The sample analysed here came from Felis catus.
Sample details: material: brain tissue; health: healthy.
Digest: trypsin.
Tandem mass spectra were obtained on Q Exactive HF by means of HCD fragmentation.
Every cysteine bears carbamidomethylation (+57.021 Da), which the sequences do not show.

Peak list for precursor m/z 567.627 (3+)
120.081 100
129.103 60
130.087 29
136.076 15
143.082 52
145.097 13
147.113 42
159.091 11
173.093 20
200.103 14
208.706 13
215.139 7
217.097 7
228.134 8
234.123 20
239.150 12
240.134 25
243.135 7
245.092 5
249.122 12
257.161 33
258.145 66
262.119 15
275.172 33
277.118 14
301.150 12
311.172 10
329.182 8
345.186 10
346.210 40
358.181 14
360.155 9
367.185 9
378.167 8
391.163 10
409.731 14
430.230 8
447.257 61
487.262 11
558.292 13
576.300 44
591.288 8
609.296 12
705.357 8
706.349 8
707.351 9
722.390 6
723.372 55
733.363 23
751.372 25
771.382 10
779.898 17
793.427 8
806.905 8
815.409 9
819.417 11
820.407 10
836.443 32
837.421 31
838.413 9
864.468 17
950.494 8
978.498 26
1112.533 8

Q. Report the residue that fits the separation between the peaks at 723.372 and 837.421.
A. The separation is 114.049, consistent with asparagine (N) at residue mass 114.043.

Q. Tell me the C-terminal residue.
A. K, lysine.

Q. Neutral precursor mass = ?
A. The value is 1699.859 Da, the product of (m/z − 1.00728) and 3.

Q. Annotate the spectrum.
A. 147.113 = y1 +K; 275.172 = y2 +Q; 346.210 = y3 +A; 447.257 = y4 +T; 576.300 = y5 +E; 723.372 = y6 +F; 837.421 = y7 +N; 950.494 = y8 +L; 779.898 = y13++; 815.409 = y14++ +A; 143.082 = b2 +AA; 487.262 = b5 +TSR; 751.372 = b7 +YT; 864.468 = b8 +L; 978.498 = b9 +N; 129.103 = y1-H2O; 130.087 = y1-NH3; 257.161 = y2-H2O; 258.145 = y2-NH3; 329.182 = y3-NH3; 430.230 = y4-NH3; 558.292 = y5-H2O; 705.357 = y6-H2O; 706.349 = y6-NH3; 771.382 = y13-NH3++; 806.905 = y14-NH3++; 733.363 = b7-H2O; 367.185 = b7-H2O++; 145.097 = internal AT-CO; 173.093 = internal AT; 200.103 = internal AQ; 215.139 = internal TL; 228.134 = internal LN; 234.123 = internal NF-CO; 249.122 = internal FE-CO; 262.119 = internal NF; 277.118 = internal FE; 301.150 = internal TAQ; 360.155 = internal FET-H2O; 378.167 = internal FET; 391.163 = internal NFE; 120.081 = imm(F); 136.076 = imm(Y)

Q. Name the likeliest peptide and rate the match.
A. AATSRYTLNFETAQK, 99%

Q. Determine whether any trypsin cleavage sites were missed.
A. 1, namely after R5.

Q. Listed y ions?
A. y1, y2, y3, y4, y5, y6, y7, y8, y13 and y14.

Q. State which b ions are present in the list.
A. b2, b5, b7, b8 and b9.